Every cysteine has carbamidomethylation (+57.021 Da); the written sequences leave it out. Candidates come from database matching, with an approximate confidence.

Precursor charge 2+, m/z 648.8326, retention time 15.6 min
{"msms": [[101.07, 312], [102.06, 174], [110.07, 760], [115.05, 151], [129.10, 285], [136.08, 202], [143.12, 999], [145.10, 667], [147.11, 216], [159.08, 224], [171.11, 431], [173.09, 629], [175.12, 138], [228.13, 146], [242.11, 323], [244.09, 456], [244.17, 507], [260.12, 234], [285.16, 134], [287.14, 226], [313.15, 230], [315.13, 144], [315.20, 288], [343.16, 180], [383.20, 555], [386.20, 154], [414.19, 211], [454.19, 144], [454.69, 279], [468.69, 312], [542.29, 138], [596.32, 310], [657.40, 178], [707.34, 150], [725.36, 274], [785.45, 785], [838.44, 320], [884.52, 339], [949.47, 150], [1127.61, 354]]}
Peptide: TASAQLEGGVHNL, probability 99%
Calculated monoisotopic mass: 1295.6470 Da
Intensity explained: 48%
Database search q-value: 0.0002
Observed mass: 1295.651 Da
Cleavage: one end was not made by the enzyme
Labelled peaks: 101.07 is Imm-Q; 102.06 is Imm-E; 110.07 is Imm-H; 145.10 is a2; 173.09 is b2; 228.13 is y2-H2O; 242.11 is b3-H2O; 244.09 is int. EGG; 260.12 is b3; 287.14 is int. SAQ; 313.15 is b4-H2O; 343.16 is int. EGGV; 383.20 is y3; 596.32 is y6; 707.34 is y7-H2O; 725.36 is y7; 838.44 is y8; 949.47 is y9-NH3

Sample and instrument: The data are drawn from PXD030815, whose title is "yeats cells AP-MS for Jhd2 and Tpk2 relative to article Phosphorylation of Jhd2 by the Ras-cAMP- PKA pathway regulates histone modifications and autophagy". Biological source: Saccharomyces cerevisiae. Recorded for this sample: material: affinity-purified protein complexes from cell lysate; medium: YPD rich medium; time: grown to OD600 1.0; extract: anti-FLAG or IgG bead affinity purification, on-bead trypsin digest. For digestion, trypsin was used. The instrument was Q Exactive HF, and the fragmentation method was HCD.